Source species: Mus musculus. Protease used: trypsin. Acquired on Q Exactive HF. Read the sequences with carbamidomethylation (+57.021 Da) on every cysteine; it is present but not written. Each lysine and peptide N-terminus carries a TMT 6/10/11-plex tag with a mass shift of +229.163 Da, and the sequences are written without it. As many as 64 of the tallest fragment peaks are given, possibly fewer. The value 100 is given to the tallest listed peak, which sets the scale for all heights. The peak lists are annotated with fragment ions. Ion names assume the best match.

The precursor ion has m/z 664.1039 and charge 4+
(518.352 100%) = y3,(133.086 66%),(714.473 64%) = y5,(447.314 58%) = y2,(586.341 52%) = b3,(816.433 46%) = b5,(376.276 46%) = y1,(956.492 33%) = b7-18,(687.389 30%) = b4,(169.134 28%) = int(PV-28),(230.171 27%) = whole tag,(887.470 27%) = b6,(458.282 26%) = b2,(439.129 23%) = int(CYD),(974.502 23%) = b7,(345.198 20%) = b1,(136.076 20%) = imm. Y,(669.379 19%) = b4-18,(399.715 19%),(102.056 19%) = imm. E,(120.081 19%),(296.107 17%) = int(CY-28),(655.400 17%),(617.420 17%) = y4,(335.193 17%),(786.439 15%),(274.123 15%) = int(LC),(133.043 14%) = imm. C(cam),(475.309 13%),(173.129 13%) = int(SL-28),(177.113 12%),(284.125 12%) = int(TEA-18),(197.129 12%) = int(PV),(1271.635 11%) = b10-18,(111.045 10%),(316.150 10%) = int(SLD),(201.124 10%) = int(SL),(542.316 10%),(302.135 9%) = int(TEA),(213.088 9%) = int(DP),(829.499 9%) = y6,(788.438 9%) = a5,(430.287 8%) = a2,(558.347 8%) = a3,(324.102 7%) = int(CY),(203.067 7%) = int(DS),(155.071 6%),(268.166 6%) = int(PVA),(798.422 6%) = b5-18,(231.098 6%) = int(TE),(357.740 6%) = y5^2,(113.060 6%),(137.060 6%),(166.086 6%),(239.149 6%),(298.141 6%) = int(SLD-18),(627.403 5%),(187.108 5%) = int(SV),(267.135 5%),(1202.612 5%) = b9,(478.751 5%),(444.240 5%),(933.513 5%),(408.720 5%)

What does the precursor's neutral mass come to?
The calculation (m/z − 1.00728) × 4 returns 2652.386 Da.

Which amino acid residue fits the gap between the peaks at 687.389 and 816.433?
The spacing comes out at 129.044. That corresponds to glutamate (E), residue mass 129.043.

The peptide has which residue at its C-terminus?
It is lysine (K).

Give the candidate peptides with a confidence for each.
DLQTEASLDSVLCYDPVAAK (0.99)

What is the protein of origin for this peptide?
Kelch-like protein 41 (Klhl41, A2AUC9), residues 407 to 426.

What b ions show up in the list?
b1, b2, b3, b4, b5, b6, b7 and b9.

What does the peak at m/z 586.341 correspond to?
The ion b3 accounts for m/z 586.341: the first 3 residues (DLQ), charge 1+.

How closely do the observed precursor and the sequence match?
The mass error is +5.4 ppm, as the calculated m/z is 664.1003.